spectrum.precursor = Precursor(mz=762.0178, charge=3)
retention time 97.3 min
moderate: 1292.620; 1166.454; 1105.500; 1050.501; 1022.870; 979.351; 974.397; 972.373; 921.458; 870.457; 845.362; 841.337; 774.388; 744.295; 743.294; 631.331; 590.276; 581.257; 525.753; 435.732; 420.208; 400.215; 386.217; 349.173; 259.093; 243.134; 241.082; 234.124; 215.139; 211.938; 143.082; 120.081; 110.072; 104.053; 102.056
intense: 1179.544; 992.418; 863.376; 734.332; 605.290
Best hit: NFQRLDFEELEEEGQASDK [very strong]
Modified residues: none
Calculated mass: 2283.0291 Da
Intensity explained: 67%
Backbone bonds with an ion: 10 of 18
Protein's organism: Homo sapiens
Identified fragments: imm(E) at 102.056 | imm(F) at 120.081 | int EL-CO at 215.139 | a2 at 234.124 | int EE-H2O at 241.082 | int EL at 243.134 | int EE at 259.093 | y3 at 349.173 | y4 at 420.208 | b8^2+ at 525.753 | b9^2+ at 590.276 | y6 at 605.290 | y7 at 734.332 | b6 at 774.388 | y8-H2O at 845.362 | y8 at 863.376 | b7 at 921.458 | y9 at 992.418 | b8 at 1050.501 | y10 at 1105.500 | b9 at 1179.544 | b10 at 1292.620

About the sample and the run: Source species: Homo sapiens. Sample conditions: strain: U2OS; material: cells; method: Q Exactive HF. The proteins had been digested by trypsin. Note that fragmentation was by HCD.